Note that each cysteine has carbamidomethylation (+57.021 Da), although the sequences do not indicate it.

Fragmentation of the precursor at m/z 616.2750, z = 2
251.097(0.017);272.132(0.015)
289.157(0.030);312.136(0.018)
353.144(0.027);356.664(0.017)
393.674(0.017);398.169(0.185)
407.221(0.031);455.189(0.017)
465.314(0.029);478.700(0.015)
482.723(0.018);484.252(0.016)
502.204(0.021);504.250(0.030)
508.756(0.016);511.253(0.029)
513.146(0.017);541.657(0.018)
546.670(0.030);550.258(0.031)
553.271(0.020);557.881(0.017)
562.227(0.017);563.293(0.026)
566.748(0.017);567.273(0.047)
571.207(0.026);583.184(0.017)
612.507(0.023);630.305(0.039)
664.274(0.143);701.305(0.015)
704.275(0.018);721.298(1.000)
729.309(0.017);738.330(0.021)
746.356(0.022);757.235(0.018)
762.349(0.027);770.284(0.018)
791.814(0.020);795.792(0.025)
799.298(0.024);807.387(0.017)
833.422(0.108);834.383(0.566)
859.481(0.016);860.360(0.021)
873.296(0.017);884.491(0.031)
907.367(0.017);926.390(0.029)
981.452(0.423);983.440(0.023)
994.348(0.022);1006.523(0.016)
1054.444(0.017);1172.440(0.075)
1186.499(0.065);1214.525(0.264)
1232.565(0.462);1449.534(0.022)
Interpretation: SYFLGCSQGGR [almost certain]
Formula: C52H78N16O17S
Bonds covered: 6 of 10
Organism: Periconia digitata
Residues whose order the peaks leave open: S1-Y2, S7-Q8, G9-R11
Annotated peaks: y3-NH3 272.13; y3 289.16; b3 398.17; y5 504.25; b4 511.25; b5-H2O 550.26; y6 664.27; y7-NH3 704.28; y7 721.30; y8 834.38; y9 981.45

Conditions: The sample is from Periconia digitata. The enzyme used for digestion was trypsin. For these measurements the instrument was timsTOF Pro.